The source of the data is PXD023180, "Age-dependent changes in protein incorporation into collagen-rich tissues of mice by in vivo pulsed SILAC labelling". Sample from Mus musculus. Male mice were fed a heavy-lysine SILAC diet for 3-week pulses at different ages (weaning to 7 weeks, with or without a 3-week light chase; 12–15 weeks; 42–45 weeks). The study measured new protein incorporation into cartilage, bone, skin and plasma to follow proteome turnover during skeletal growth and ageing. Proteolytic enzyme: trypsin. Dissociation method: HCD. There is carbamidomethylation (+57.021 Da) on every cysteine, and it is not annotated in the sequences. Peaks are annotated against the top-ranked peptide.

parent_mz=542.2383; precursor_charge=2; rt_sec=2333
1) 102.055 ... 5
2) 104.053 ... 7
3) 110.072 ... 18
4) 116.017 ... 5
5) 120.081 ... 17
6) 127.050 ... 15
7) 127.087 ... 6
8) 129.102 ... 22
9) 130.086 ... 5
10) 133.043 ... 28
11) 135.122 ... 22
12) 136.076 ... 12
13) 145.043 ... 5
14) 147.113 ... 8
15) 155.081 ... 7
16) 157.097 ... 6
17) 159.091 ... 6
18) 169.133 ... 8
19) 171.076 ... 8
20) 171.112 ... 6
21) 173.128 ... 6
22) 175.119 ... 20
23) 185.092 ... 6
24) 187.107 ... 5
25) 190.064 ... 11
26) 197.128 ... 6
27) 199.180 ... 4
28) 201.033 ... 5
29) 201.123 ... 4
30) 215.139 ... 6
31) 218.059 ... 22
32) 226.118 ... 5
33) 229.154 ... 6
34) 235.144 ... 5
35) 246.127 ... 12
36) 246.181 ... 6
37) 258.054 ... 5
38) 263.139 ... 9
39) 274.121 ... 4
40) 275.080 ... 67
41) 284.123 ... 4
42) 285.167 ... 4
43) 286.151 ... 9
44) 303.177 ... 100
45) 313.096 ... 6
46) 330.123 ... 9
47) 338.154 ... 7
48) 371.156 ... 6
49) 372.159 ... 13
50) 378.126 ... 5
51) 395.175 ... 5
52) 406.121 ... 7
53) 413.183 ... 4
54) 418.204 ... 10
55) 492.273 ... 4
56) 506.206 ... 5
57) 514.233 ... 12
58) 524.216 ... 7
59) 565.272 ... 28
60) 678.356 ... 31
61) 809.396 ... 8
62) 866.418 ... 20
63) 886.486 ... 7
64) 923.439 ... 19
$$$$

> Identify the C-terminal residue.
Residue: arginine (R).

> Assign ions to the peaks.
175.119: y1, 303.177: y2, 418.204: y3, 565.272: y4, 678.356: y5, 809.396: y6, 866.418: y7, 923.439: y8, 218.059: b2, 275.080: b3, 406.121: b4, 285.167: y2-H2O, 286.151: y2-NH3, 133.043: a1, 190.064: a2, 378.126: a4, 104.053: Imm-M, 120.081: Imm-F

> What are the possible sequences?
CGGMLFDQR [0.99]

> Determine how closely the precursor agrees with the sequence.
Compared with the calculated m/z (542.2391), the error amounts to -1.6 ppm.